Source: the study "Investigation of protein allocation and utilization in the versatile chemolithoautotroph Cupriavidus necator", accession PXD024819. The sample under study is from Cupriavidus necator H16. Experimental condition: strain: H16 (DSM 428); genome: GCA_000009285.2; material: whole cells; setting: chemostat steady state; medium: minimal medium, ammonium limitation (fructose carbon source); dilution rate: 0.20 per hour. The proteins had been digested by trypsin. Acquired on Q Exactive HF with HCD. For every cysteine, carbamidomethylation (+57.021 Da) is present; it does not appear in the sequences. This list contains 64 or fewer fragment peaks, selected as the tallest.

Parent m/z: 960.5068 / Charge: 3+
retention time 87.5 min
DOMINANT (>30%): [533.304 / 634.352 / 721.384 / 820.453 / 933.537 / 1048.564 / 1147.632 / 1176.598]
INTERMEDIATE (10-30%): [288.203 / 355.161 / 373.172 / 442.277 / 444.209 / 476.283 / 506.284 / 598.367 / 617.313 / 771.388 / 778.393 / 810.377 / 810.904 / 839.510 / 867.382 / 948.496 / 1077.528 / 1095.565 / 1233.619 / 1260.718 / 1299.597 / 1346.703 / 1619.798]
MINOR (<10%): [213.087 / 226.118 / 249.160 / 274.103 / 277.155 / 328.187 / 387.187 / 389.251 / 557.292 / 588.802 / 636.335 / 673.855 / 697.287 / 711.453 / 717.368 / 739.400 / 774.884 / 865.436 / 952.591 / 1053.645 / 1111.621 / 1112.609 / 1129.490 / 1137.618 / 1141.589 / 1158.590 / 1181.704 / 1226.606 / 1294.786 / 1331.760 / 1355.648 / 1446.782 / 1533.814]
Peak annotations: y2+ +LR 288.203 | y3+ +T 389.251 | y4+ +S 476.283 | y5+ +G 533.304 | y6+ +T 634.352 | y7+ +S 721.384 | y8+ +V 820.453 | y9+ +L 933.537 | y10+ +D 1048.564 | y11+ +V 1147.632 | y12+ +I 1260.718 | y13+ +A 1331.760 | y14+ +D 1446.782 | y15+ +S 1533.814 | b2+ +LY 277.155 | b6+ 697.287 | b7+ +L 810.377 | b10+ +GPL 1077.528 | b11+ +V 1176.598 | b12+ +G 1233.619 | b13+ +L 1346.703 | b16+ +SDA 1619.798 | b11-H2O+ 1158.590 | a2+ 249.160 | internal SDA 274.103 | internal IVD 328.187 | internal GLSD 373.172 | internal LSDA 387.187
Assignment: LYGSM[Oxidation]ELGPLVGLSDAIVDLVSTGSTLR [high, 99%]
Mods: oxidation on M5 | Theoretical neutral mass: 2878.4998 Da | Precursor error: -0.4 ppm | Matched intensity: 65% | Backbone bonds with an ion: 20 of 27 | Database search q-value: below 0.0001 | Taxon: Cupriavidus necator | Neutral mass: 2878.499 Da